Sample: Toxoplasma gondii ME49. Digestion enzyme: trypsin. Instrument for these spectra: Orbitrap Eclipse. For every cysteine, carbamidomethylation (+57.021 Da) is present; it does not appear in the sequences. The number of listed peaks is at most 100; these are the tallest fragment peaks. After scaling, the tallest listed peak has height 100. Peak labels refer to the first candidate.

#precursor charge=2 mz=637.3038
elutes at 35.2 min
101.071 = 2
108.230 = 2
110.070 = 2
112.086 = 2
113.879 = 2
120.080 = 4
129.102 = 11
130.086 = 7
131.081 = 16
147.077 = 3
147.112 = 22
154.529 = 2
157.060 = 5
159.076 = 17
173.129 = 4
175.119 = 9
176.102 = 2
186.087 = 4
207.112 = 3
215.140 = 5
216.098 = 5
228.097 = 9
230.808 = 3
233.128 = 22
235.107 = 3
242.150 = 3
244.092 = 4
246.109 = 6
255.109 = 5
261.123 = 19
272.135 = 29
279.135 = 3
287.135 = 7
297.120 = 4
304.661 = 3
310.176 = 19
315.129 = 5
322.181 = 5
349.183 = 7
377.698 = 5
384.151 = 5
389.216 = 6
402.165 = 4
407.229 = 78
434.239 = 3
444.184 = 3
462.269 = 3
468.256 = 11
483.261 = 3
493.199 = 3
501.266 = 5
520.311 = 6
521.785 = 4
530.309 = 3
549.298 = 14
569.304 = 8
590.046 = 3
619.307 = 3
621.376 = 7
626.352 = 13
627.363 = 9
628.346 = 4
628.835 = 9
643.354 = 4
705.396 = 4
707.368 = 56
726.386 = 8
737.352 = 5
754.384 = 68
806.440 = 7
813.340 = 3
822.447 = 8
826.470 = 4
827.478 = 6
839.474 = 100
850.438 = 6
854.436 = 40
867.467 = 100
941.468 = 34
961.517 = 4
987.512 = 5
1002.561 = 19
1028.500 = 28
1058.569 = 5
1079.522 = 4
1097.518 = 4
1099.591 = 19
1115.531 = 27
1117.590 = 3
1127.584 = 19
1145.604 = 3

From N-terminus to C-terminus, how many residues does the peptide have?
Its length is 13 residues.

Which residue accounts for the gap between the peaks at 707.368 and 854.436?
Subtraction gives 147.068, which matches the residue mass of phenylalanine (F) (147.068).

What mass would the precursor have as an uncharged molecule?
Result 1272.593 Da; calc: (m/z − 1.00728) × 2.

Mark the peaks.
y1 +R = 175.119; y3 +SS = 349.183; y4 +L = 462.269; y5 +S = 549.298; y7 +AS = 707.368; y8 +F = 854.436; y9 +S = 941.468; y10 +S = 1028.500; y11 +S = 1115.531; b2 +SA = 159.076; b3 +S = 246.109; y6-NH3 = 619.307; y11-H2O = 1097.518; b3-H2O = 228.097; b4-H2O = 315.129; b5-H2O = 402.165; a2 = 131.081; immonium R-NH3 = 112.086; immonium F = 120.080

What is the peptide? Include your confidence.
SASSSFASSLSSR (prob. 0.99)
Probably co-isolated: RDPVTGQLPYK, 2+, precursor 637.35. Ions: y1 = 147.112; b2 = 272.135; y2 = 310.176; y3 = 407.229; b4 = 468.256; y4 = 520.311; b5 = 569.304; y6 = 705.396; b7 = 754.384; y7 = 806.440; b8 = 867.467; y9 = 1002.561; y10 = 1117.590; b10 = 1127.584